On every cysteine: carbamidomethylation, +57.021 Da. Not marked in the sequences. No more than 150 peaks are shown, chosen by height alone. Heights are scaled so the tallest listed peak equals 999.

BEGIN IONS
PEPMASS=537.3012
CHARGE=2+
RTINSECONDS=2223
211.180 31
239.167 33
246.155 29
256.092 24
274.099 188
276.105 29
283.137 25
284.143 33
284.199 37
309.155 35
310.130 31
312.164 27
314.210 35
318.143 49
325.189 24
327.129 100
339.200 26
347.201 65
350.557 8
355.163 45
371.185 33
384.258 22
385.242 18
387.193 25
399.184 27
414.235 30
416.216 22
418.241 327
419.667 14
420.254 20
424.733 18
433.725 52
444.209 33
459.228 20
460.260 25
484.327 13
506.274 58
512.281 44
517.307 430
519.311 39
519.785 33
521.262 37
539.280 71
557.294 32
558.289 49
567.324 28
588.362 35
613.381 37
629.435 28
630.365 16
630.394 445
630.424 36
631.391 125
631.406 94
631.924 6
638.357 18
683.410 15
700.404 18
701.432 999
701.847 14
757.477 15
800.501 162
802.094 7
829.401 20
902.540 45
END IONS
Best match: GDTVALVATAR - 99%
Mods: none
Monoisotopic mass: 1072.5877 Da
Bonds covered: 7 of 10
Ions assigned: 701.432 [y7]; 630.394 [y6]; 517.307 [y5]; 418.241 [y4]; 274.099 [b3]; 800.501 [y8]; 631.391 [y6 isotope]; 539.280 [b6-H2O]; 347.201 [y3]; 355.163 [b4-H2O]; 284.199 [int(VAL)]; 444.209 [b5]; 557.294 [b6]; 246.155 [y2]; 256.092 [b3-H2O]; 416.216 [a5]; 385.242 [int(TVAL)]; 638.357 [b7-H2O]; 683.410 [y7-H2O]

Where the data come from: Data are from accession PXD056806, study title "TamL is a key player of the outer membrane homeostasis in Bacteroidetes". The sample was prepared from Flavobacterium johnsoniae. Sample details: medium: CYE medium. Digest: trypsin. Instrument for these spectra: timsTOF Pro.